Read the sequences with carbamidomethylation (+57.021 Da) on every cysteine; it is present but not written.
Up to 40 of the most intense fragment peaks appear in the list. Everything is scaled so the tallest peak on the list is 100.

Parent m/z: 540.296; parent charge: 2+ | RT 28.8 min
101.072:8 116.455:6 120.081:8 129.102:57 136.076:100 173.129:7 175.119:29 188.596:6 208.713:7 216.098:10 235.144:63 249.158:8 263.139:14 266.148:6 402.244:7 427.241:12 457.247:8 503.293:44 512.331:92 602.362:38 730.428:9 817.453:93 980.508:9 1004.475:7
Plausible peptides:
* VYSQVTVQR (prob. 0.99)
Calculated mass: 1078.5771 Da | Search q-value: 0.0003 | Protein's organism: Homo sapiens
Fragment matches:
101.072	imm. Q
136.076	imm. Y
175.119	y1
216.098	int(SQ)
235.144	a2
263.139	b2
402.244	y3
503.293	y4
602.362	y5
730.428	y6
817.453	y7
980.508	y8

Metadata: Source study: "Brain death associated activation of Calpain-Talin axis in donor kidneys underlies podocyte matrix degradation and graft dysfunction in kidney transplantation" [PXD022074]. The material is from Homo sapiens. Recorded for this sample: run type: fraction series; material: kidney cortex biopsy, pooled; fraction: gel slice 08. Digestion of the proteins employed trypsin. Acquisition was done on Q Exactive HF.